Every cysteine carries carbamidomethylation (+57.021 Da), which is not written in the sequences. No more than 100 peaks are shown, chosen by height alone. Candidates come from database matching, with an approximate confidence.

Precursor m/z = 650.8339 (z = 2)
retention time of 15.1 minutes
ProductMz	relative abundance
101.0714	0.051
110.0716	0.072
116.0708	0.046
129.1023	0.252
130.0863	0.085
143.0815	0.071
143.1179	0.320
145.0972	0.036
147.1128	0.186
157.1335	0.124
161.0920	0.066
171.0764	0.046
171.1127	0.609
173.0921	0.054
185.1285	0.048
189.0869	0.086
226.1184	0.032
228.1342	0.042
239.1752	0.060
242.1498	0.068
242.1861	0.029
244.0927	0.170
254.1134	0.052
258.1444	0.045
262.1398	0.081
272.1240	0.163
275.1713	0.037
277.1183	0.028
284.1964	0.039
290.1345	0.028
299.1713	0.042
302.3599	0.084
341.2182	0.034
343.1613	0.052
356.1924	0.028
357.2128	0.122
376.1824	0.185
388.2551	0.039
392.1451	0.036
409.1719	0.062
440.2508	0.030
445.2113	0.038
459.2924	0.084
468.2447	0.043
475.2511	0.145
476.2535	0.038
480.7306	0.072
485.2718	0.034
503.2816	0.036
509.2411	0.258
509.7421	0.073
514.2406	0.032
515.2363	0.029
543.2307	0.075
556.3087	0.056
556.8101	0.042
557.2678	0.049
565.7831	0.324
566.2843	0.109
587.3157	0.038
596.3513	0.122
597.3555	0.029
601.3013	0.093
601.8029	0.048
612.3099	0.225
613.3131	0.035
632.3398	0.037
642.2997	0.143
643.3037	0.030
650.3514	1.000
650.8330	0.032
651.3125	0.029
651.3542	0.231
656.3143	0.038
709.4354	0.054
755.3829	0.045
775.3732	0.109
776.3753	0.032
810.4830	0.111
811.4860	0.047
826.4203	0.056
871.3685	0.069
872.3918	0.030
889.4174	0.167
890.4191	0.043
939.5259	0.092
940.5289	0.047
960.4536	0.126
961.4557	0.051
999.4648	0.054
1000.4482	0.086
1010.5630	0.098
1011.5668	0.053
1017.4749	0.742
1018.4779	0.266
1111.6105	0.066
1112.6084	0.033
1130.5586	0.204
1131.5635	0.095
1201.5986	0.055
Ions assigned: {"147.1128": "y1", "262.1398": "y2", "376.1824": "y3", "475.2511": "y4", "612.3099": "y5", "775.3732": "y6", "889.4174": "y7", "445.2113": "y7 2+", "960.4536": "y8", "480.7306": "y8 2+", "1017.4749": "y9", "509.2411": "y9 2+", "1130.5586": "y10", "565.7831": "y10 2+", "1201.5986": "y11", "601.3013": "y11 2+", "171.1127": "b2", "284.1964": "b3", "341.2182": "b4", "826.4203": "b8", "129.1023": "y1-H2O", "130.0863": "y1-NH3", "872.3918": "y7-NH3", "999.4648": "y9-H2O", "1000.4482": "y9-NH3", "557.2678": "y10-NH3 2+", "143.1179": "a2", "650.8330": "precursor 2+", "157.1335": "internal-AI-CO", "185.1285": "internal-AI", "242.1498": "internal-AIG", "356.1924": "internal-IGAN", "514.2406": "internal-NYHV", "110.0716": "imm(H)", "476.2535": "y4 iso1", "509.7421": "y9 2+ iso1", "566.2843": "y10 2+ iso1", "601.8029": "y11 2+ iso1", "613.3131": "y5 iso1", "776.3753": "y6 iso1", "890.4191": "y7 iso1", "961.4557": "y8 iso1", "1018.4779": "y9 iso1", "1131.5635": "y10 iso1"}
Plausible peptides:
1. VAIGANYHVNDK | 75%
2. VALGANYHVNDK | 20%
The I/L forms fit the peaks equally well.
Precursor neutral mass: 1299.653 Da

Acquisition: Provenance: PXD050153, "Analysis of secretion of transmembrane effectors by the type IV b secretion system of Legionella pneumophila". Species: Legionella pneumophila. The peptides result from digestion with trypsin. MS2 spectra: HCD, acquired on Q Exactive.